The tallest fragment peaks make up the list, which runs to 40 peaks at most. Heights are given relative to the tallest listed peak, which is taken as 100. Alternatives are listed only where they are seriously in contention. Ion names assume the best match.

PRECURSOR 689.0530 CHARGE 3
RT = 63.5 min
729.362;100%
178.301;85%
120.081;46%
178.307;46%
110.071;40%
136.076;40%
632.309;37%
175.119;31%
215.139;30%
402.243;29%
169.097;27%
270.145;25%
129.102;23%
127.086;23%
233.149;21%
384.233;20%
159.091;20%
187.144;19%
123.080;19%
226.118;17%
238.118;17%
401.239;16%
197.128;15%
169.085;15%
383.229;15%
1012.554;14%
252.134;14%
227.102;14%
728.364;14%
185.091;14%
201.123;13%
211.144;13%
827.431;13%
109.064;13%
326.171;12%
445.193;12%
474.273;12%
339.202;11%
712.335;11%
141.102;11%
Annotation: 175.119: y(1); 326.171: internal PEV; 632.309: y(7); 712.335: y(8)-NH3; 728.364: b(7); 729.362: y(8); 827.431: b(8); 1012.554: y(11)
Top candidate: AM[+15.9949]LGLPEVLLGLLPGGGGTQR
P(correct): 0.90
Modified residues: oxidation on M2; Formula: C91H157N25O27S; Backbone bonds with an ion: 6 of 20; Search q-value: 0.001; Protein's organism: Scylla paramamosain; Measured neutral mass: 2064.137 Da

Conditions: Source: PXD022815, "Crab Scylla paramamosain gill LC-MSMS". In terms of species, the sample is from Scylla paramamosain. Protease: trypsin. Mass spectrometer Orbitrap Fusion Lumos, fragmentation HCD.